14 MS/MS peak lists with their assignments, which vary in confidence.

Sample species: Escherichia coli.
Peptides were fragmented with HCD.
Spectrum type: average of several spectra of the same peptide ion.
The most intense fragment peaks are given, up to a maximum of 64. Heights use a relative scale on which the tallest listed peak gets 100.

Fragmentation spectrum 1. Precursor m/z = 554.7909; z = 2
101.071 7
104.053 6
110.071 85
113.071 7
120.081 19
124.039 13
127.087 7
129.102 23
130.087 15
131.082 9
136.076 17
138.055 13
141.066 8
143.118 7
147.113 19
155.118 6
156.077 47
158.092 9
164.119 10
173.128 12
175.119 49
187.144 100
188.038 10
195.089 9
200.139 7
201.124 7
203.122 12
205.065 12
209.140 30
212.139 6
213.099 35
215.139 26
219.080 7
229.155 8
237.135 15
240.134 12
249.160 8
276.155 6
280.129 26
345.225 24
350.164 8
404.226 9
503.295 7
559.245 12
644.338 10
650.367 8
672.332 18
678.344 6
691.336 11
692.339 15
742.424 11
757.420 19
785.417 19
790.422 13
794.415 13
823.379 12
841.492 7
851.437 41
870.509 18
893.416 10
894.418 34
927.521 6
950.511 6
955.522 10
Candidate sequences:
  GTVGGSFVASAR [99%]
Fragment matches:
175.119 y1
404.226 y4
503.295 y5
650.367 y6
794.415 y8
851.437 y9
950.511 y10
158.092 y1-NH3
141.066 b2-H2O
240.134 b3-H2O
131.082 a2
120.081 imm F

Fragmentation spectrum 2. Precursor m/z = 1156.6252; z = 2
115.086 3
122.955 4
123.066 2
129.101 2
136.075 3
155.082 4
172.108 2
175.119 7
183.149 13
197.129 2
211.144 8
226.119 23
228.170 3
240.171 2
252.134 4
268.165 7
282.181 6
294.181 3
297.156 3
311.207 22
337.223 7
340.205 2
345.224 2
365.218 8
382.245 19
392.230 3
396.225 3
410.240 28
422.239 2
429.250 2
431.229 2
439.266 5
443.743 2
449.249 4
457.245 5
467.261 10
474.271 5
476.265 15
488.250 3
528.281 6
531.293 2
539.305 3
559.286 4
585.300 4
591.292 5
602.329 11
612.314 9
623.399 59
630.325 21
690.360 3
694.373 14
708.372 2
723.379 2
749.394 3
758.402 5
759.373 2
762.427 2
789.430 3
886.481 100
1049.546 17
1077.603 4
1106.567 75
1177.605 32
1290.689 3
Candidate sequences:
  GIQEQLKAGPLAGYPVVDMGIR [99%]
Fragment matches:
175.119 y1
345.224 y3
476.265 y4
591.292 y5
690.360 y6
789.430 y7
886.481 y8
1049.546 y9
1106.567 y10
1177.605 y11
1290.689 y12
694.373 y13^2
758.402 y15^2
749.394 y15-H2O^2
155.082 GP internal
183.149 PL-CO internal
197.129 PV internal
211.144 PL internal
226.119 AGP internal
268.165 GPL internal
282.181 PLA internal
136.075 imm Y

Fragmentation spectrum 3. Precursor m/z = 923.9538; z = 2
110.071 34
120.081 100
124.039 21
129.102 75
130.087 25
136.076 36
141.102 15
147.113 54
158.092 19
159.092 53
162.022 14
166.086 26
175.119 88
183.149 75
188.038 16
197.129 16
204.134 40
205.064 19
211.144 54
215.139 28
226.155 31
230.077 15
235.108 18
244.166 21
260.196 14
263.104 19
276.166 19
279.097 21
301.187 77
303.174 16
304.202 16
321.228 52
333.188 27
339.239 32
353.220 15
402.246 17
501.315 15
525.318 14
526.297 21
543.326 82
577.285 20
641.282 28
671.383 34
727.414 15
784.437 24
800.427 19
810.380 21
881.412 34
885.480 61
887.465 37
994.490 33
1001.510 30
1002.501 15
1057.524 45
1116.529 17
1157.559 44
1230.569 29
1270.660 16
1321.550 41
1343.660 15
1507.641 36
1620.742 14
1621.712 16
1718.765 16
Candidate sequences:
  KPLWC[+162.0528]GDTGPEVVQR [99%]
Fragment matches:
175.119 y1
303.174 y2
402.246 y3
501.315 y4
727.414 y6
784.437 y7
885.480 y8
1057.524 y10
226.155 b2
339.239 b3
525.318 b4
158.092 y1-NH3
321.228 b3-H2O
159.092 imm W

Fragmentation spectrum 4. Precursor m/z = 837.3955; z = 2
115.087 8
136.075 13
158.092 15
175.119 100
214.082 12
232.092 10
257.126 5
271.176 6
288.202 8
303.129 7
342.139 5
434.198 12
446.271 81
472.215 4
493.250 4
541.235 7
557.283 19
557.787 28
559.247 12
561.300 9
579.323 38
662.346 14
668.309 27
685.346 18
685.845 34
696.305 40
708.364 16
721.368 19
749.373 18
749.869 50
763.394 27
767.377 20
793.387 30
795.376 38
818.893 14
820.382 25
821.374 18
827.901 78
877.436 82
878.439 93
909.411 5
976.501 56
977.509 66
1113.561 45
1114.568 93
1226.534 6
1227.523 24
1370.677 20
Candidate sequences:
  SSGAG[+15.9949]GQHVNTTDSAIR [99%]
Fragment matches:
175.119 y1
288.202 y2
446.271 y4
561.300 y5
662.346 y6
763.394 y7
877.436 y8
976.501 y9
1113.561 y10
557.283 y10^2
232.092 b3
303.129 b4
158.092 y1-NH3
271.176 y2-NH3
214.082 b3-H2O
977.509 y9 13C

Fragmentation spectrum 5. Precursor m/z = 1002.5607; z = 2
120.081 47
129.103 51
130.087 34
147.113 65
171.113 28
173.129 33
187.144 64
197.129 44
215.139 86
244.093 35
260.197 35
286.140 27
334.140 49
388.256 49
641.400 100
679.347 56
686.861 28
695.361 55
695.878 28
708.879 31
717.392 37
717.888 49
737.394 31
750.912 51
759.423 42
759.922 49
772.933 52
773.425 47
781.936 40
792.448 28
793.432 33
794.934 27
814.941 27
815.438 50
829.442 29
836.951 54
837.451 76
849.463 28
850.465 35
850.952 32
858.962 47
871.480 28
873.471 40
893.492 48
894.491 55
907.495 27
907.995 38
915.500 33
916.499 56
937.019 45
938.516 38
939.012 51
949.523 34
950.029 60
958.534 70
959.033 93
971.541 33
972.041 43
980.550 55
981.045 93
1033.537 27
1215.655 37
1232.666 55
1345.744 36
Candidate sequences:
  LTLDQINTLVTLPGVGALK, carrying a potassium ion in place of a proton (+37.956 Da) at an undetermined site [90%]
Fragment matches:
679.347 y7
792.448 y8
893.492 y9
717.392 y14^2
215.139 b2
708.879 y14-NH3^2
772.933 y15-NH3^2
937.019 y18-H2O^2
197.129 b2-H2O
187.144 a2
717.888 y14^2 13C
773.425 y15-NH3^2 13C
894.491 y9 13C

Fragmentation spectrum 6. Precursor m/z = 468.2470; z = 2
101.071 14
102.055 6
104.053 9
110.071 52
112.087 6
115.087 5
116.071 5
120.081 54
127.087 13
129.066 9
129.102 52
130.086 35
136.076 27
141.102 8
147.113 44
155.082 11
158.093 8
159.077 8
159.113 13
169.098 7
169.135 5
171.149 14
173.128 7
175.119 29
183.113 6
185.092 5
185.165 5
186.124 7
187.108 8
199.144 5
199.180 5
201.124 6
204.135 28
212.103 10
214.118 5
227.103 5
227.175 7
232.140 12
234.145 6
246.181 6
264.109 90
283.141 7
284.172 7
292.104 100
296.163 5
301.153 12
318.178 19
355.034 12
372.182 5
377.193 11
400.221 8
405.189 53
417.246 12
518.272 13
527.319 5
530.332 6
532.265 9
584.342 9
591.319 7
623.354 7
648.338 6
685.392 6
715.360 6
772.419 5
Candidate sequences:
  VSTGPSM[+15.9949]LK [85%]
  something unlisted [15%]
Fragment matches:
147.113 y1
591.319 y5
296.163 y5^2
648.338 y6
187.108 b2
129.102 y1-H2O
130.086 y1-NH3
527.319 y5-CH4SO
584.342 y6-CH4SO
685.392 y7-CH4SO
772.419 y8-CH4SO
169.098 b2-H2O
159.113 a2
104.053 imm M

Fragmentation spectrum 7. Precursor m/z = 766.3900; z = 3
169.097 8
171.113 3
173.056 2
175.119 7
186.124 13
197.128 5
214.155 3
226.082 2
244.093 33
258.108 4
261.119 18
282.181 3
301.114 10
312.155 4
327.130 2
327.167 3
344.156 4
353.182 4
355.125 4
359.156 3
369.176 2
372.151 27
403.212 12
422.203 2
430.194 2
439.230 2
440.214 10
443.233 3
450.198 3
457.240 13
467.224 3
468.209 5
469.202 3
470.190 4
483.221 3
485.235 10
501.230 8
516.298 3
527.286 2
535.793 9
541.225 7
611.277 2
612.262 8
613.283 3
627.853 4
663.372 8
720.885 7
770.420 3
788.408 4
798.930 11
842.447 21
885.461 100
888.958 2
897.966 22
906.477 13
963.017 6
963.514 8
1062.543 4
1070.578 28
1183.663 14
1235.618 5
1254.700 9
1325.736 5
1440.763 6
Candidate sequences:
  AGDQIQSGVDAAIK[+58.0055]PGNTLPMR [90%]
Fragment matches:
175.119 y1
403.212 y3
516.298 y4
788.408 y7
885.461 y8
443.233 y8^2
963.514 y18^2
244.093 b3
372.151 b4
485.235 b5
897.966 y17-H2O^2
226.082 b3-H2O
355.125 b4-NH3
467.224 b5-H2O
468.209 b5-NH3
344.156 a4
457.240 a5
173.056 GD internal
258.108 DAA internal
301.114 GDQ internal
359.156 SGVD internal

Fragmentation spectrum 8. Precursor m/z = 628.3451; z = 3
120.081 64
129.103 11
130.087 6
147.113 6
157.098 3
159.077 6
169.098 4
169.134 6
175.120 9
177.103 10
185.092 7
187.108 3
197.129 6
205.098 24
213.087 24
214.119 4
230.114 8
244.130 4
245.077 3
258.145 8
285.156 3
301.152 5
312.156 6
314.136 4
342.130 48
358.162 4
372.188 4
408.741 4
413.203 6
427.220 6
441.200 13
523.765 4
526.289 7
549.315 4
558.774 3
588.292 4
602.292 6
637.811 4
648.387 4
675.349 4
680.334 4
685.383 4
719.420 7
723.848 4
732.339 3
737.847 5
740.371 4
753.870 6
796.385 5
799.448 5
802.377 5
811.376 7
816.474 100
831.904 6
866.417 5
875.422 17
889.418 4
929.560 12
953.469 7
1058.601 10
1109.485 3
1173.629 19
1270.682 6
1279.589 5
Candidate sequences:
  M[+15.9949]PIRVPDELPAVNFLR [98%]
Fragment matches:
175.120 y1
549.315 y4
648.387 y5
719.420 y6
816.474 y7
408.741 y7^2
929.560 y8
1058.601 y9
1173.629 y10
1270.682 y11
685.383 y12^2
799.448 y7-NH3
169.098 PA internal
169.134 VP-CO internal
185.092 PD-CO internal
197.129 VP internal
213.087 PD internal
214.119 VN internal
245.077 DE internal
285.156 AVN internal
312.156 VPD internal
342.130 PDE internal
358.162 DEL internal
441.200 VPDE internal
120.081 imm F

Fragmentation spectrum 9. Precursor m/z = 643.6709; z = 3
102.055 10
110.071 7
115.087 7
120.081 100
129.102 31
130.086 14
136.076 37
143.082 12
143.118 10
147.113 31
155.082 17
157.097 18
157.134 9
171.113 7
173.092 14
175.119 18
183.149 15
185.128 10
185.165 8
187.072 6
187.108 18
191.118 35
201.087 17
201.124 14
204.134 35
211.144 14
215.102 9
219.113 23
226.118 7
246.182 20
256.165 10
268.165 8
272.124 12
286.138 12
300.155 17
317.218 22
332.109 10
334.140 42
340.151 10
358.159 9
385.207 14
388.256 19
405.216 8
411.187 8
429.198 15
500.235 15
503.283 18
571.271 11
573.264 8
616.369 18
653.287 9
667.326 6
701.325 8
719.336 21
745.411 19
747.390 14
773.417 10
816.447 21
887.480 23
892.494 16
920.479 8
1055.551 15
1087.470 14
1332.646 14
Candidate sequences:
  VGVLDIPGFYVGLTDDVK plus a sodium ion in place of a proton (+21.982 Da), site not determined [90%]
Fragment matches:
147.113 y1
246.182 y2
1332.646 y12
157.097 b2
256.165 b3
130.086 y1-NH3
129.102 a2
268.165 IPG internal
385.207 GVLD internal
120.081 imm F
136.076 imm Y

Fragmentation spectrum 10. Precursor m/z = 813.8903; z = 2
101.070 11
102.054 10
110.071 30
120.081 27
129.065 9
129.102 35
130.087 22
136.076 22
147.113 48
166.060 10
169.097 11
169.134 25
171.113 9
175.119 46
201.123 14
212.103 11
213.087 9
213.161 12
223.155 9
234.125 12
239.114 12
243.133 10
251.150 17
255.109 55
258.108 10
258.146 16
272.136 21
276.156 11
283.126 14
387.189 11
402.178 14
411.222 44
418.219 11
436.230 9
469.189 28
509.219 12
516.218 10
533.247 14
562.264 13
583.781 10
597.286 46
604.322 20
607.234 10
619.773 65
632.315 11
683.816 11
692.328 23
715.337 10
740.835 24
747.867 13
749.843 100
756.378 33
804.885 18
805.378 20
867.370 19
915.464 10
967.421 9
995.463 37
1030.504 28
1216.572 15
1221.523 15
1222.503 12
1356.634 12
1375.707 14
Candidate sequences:
  DRFNVPVSDADIEK, carrying a sodium ion in place of a proton (+21.982 Da) at an undetermined site [99%]
Fragment matches:
147.113 y1
411.222 y3
597.286 y5
995.463 y9
756.378 y13^2
272.136 b2
533.247 b4
632.315 b5
915.464 b8
1030.504 b9
1216.572 b11
740.835 b13^2
129.102 y1-H2O
130.087 y1-NH3
509.219 y4-NH3
747.867 y13-NH3^2
255.109 b2-NH3
402.178 b3-NH3
516.218 b4-NH3
604.322 a5
804.885 precursor-H2O^2
805.378 precursor-NH3^2
418.219 RFN internal
120.081 imm F

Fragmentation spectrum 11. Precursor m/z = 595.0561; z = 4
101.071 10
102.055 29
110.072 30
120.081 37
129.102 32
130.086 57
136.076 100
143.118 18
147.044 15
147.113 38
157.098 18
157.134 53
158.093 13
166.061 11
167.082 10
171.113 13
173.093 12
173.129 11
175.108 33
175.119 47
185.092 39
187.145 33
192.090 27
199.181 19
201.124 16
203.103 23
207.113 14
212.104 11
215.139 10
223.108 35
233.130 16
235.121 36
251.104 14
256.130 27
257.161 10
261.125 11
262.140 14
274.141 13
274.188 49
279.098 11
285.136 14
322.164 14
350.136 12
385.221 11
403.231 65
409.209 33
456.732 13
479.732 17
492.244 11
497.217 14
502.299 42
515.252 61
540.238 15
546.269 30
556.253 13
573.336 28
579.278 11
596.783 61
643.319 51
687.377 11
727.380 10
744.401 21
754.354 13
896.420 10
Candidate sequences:
  TTALLTDM[+15.9949]NQVLASSAGNAVEVR [90%]
Fragment matches:
175.119 y1
274.188 y2
403.231 y3
502.299 y4
573.336 y5
687.377 y6
744.401 y7
203.103 b2
274.141 b3
158.093 y1-NH3
257.161 y2-NH3
385.221 y3-H2O
727.380 y7-NH3
185.092 b2-H2O
256.130 b3-H2O
175.108 a2
101.071 imm Q
102.055 imm E

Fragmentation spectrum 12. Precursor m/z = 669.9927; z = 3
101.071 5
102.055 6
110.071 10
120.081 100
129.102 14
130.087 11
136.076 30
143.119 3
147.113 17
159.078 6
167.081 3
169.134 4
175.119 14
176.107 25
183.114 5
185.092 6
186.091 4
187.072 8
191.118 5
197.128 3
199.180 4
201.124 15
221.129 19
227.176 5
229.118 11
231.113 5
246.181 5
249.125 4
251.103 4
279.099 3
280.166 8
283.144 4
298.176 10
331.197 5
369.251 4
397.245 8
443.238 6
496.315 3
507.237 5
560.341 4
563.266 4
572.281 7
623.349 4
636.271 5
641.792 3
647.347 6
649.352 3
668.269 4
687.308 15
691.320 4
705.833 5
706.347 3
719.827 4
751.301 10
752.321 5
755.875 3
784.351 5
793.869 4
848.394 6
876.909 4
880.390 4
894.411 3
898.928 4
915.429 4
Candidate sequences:
  LDYFSVQSGSNDIATAAVK with a sodium ion in place of a proton (+21.982 Da) (unlocalised) [60%]
  something unlisted [40%]
Fragment matches:
147.113 y1
246.181 y2
560.341 y6
229.118 b2
129.102 y1-H2O
130.087 y1-NH3
201.124 a2
101.071 imm Q
120.081 imm F
136.076 imm Y

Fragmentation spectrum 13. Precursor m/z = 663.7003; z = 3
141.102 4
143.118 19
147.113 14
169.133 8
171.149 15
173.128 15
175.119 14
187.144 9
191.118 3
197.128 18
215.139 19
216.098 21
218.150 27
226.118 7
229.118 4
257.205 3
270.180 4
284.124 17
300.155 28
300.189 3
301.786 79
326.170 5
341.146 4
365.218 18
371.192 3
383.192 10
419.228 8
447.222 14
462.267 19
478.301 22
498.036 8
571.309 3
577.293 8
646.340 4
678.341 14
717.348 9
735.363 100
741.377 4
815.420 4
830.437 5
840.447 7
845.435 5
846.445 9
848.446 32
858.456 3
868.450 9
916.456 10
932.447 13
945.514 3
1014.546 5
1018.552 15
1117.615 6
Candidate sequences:
  LTEAGITSVVGLLGTDSISR [90%]
Fragment matches:
175.119 y1
462.267 y4
577.293 y5
678.341 y6
735.363 y7
848.446 y8
1018.552 y10
1117.615 y11
215.139 b2
717.348 y7-H2O
830.437 y8-H2O
197.128 b2-H2O
326.170 b3-H2O
187.144 a2
270.180 VGL internal
371.192 EAGI internal

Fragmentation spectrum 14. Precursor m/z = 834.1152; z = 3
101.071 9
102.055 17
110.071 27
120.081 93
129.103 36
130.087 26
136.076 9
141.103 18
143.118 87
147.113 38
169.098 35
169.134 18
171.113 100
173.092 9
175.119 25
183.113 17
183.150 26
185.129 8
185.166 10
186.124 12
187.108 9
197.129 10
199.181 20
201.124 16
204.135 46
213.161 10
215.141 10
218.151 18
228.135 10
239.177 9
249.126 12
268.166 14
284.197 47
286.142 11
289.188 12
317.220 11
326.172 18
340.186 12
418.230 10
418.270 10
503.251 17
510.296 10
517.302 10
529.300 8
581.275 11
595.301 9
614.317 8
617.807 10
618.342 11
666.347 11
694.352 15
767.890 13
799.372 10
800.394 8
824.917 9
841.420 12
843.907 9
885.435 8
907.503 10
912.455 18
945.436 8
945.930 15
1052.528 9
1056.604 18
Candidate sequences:
  AVLLGGDILDTQPLPVELAETLGK and a potassium ion in place of a proton (+37.956 Da), position not fixed by the fragments [90%]
Fragment matches:
147.113 y1
204.135 y2
317.220 y3
418.270 y4
618.342 y6
1056.604 y10
824.917 y15^2
1052.528 y20^2
171.113 b2
284.197 b3
129.103 y1-H2O
130.087 y1-NH3
186.124 y2-H2O
187.108 y2-NH3
201.124 y4-NH3^2
529.300 y5-H2O
143.118 a2
228.135 LGG internal
286.142 GDI internal
326.172 PVE internal
510.296 PVELA internal
101.071 imm Q
102.055 imm E